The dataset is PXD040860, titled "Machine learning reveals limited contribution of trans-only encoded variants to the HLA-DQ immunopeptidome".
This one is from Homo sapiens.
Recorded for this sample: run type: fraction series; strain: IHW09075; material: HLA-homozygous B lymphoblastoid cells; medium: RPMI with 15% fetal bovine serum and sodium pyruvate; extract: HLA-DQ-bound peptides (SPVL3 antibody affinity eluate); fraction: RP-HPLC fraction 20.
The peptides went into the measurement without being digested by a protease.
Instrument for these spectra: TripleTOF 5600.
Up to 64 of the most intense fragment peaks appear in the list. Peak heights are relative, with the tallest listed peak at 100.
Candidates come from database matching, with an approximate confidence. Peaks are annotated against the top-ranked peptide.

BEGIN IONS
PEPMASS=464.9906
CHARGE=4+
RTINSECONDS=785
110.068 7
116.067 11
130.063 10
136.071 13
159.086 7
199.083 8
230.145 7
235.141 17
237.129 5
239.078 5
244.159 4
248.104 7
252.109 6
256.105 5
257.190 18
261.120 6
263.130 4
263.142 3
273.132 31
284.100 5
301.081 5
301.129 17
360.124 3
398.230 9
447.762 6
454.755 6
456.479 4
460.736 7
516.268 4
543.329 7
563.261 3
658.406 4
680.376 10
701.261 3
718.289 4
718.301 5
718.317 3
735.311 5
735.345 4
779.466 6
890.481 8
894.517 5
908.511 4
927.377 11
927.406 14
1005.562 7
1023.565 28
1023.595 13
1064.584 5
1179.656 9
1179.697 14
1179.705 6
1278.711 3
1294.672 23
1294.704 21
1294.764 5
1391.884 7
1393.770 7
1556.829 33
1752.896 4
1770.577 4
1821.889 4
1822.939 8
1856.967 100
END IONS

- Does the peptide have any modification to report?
  Nope.

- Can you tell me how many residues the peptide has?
  Number of residues: 16.

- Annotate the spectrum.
  116.067 y1 | 244.159 y2 | 658.406 y6 | 398.230 y7(2+) | 894.517 y8 | 447.762 y8(2+) | 1023.565 y9 | 1179.656 y11 | 1294.672 y12 | 1393.770 y13 | 1556.829 y14 | 301.129 b2 | 563.261 b4 | 735.311 b6 | 1005.562 y9-18 | 284.100 b2-17 | 718.289 b6-17 | 273.132 a2 | 460.736 precursor-17(4+)

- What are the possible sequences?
  * NWYVDGVEVHNAKTKP (confident, 99%)

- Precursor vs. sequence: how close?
  theoretical_mz=464.9877; error=+6.2 ppm.

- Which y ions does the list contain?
  y1, y2, y6, y7, y8, y9, y11, y12, y13 and y14.